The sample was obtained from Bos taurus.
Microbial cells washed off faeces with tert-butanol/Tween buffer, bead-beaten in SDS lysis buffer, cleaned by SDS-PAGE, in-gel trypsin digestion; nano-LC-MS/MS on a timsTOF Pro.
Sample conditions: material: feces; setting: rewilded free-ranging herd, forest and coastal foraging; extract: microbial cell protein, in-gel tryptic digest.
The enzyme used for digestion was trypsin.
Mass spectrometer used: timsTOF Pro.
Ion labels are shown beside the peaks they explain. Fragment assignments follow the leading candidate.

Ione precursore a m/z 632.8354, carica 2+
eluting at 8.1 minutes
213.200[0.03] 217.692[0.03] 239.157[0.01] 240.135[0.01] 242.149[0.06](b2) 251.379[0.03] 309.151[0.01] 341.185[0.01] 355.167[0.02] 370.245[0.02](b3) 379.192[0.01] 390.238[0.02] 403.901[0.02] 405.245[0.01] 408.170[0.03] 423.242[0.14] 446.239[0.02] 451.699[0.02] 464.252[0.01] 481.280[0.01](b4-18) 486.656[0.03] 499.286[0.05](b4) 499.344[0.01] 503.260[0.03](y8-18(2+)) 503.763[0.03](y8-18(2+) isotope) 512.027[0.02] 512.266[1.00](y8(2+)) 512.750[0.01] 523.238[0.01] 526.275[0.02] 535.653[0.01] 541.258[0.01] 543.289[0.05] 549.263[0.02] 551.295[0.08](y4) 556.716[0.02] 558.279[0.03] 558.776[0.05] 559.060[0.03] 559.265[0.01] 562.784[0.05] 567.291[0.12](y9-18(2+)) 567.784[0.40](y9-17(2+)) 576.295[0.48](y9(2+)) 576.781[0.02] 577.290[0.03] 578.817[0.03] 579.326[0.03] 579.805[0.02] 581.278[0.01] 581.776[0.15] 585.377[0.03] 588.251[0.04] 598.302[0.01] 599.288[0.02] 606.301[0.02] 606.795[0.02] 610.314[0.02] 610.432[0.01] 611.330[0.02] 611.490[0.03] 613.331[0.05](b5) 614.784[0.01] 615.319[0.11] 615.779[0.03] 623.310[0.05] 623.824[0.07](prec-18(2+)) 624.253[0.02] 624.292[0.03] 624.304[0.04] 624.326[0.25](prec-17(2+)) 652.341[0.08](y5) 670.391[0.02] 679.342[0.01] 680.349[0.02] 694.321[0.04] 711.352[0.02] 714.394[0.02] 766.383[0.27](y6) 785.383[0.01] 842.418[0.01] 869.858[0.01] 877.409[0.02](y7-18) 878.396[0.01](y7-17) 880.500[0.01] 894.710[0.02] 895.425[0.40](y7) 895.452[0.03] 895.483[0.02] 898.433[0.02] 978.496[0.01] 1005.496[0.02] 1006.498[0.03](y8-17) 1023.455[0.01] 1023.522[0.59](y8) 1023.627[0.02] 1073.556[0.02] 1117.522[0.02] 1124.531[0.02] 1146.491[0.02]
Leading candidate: IQKENTQTFR, firm
Chemical formula: C54H89N17O18 | Precursor error: -0.7 ppm | Cleavages seen: 6 of 9 | Stretches of unproven order: Q7-R10